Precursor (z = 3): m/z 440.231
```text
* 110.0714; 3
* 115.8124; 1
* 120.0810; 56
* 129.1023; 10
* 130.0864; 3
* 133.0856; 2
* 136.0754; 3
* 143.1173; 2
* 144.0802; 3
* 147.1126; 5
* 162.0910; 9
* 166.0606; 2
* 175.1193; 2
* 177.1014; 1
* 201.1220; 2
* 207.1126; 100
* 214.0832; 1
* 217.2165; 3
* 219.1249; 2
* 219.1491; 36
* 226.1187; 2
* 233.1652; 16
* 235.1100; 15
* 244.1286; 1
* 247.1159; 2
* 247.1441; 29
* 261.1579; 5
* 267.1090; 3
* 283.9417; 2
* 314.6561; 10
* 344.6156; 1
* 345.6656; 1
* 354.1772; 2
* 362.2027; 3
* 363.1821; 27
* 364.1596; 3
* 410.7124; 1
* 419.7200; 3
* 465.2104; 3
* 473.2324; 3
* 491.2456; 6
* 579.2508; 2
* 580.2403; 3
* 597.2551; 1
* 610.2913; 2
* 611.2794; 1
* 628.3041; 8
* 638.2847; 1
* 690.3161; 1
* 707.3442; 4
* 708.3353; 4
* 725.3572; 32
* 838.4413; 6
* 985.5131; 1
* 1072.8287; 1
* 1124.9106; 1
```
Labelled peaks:
ion	m/z
imm H	110.0714
imm F	120.0810
y1-H2O	129.1023
y1-NH3	130.0864
y1	147.1126
a2	207.1126
int FV-CO	219.1491
b2	235.1100
y2-NH3	244.1286
int FV	247.1441
y2	261.1579
int HE	267.1090
y5^2+	314.6561
y6-H2O^2+	354.1772
y3	362.2027
y6^2+	363.1821
int PHE	364.1596
y7^2+	419.7200
int PHET	465.2104
y4-H2O	473.2324
y4	491.2456
int PHETN	579.2508
y5-H2O	610.2913
y5-NH3	611.2794
y5	628.3041
y6-H2O	707.3442
y6-NH3	708.3353
y6	725.3572
y7	838.4413
y8	985.5131
Likeliest peptide: SFVFLPHETNK
ID confidence: very high, 99%
Modified residues: none | Chemical formula: C62H91N15O17 | Calculated mass: 1317.6717 Da | Bond coverage: 9 of 10 | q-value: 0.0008 | Protein: Rab-GAP TBC domain-containing protein (H312_00421, A0A059F587) | Precursor neutral mass: 1317.671 Da

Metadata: Species sampled: Anncaliia algerae. The study sought new polar tube proteins of the microsporidian Anncaliia algerae. Polar tubes were purified from germinated spores, and their proteins were extracted in three ways (total extract, SDS extract, and sequential SDS then DTT extract) and identified by LC-MS/MS. Sample conditions: material: purified polar tubes from germinated spores; extract: total extract: 2.5% SDS with 100 mM DTT. The enzyme used for digestion was trypsin. Peptides were fragmented with HCD and the spectra were recorded on Q Exactive HF.